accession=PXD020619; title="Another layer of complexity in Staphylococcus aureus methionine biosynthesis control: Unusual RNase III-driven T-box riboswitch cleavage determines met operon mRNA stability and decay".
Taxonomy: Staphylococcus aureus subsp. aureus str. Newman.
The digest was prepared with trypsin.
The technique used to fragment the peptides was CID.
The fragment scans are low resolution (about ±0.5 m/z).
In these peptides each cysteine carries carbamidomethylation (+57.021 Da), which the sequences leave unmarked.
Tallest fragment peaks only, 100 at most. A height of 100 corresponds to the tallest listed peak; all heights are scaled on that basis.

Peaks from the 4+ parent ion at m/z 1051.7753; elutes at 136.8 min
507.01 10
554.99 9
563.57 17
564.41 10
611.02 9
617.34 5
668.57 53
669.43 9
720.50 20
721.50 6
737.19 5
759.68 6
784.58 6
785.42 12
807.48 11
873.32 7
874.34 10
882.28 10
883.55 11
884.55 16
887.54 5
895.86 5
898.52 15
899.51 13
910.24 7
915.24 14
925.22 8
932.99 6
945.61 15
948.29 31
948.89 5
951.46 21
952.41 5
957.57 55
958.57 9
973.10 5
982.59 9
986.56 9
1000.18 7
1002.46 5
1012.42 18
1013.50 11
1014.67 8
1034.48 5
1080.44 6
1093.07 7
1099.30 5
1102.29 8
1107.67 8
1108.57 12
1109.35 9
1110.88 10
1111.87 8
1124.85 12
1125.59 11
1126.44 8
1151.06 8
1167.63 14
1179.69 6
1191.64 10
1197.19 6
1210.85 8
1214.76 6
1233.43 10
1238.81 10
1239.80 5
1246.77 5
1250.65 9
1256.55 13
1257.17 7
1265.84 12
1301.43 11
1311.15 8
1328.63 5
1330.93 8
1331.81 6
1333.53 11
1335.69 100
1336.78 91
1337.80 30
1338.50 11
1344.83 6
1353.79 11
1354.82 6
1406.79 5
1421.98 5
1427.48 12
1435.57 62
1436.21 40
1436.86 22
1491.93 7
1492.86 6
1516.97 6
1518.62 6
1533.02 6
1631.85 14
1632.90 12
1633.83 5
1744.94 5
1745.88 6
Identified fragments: y12 1335.69; y12 13C 1336.78; b25^2 1435.57; b25^3 957.57; y25^3 or b25-H2O^3 951.46; y6 720.50; b9 1012.42; b10^2 563.57; b8 898.52; b14 1631.85; y10 1167.63; b14 13C 1632.90; b7 785.42; b10-NH3 1108.57; b10 1125.59; b9 13C 1013.50; y7 883.55; b12 1353.79; b20-H2O^2 1191.64; y11 or b11 1238.81; b9^2 507.01; y8 982.59; b10 13C 1126.44; y14 1491.93; y24^2 1344.83; b12 13C 1354.82; y6 13C 721.50; y14 13C 1492.86
Putative peptide: HAVDFSQINILDYDDKKSYFEALGVPAGQVYPIAYEK, high, 90%
Molecular formula: C195H287N45O59
Calculated monoisotopic mass: 4203.0841 Da
Mass error: -2.8 ppm
Explained intensity: 45%
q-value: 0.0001
Order taken from the database: H1-Q7, L11-D12, D15-L23, G24-V25, P26-A27, G28-Q29, P32-K37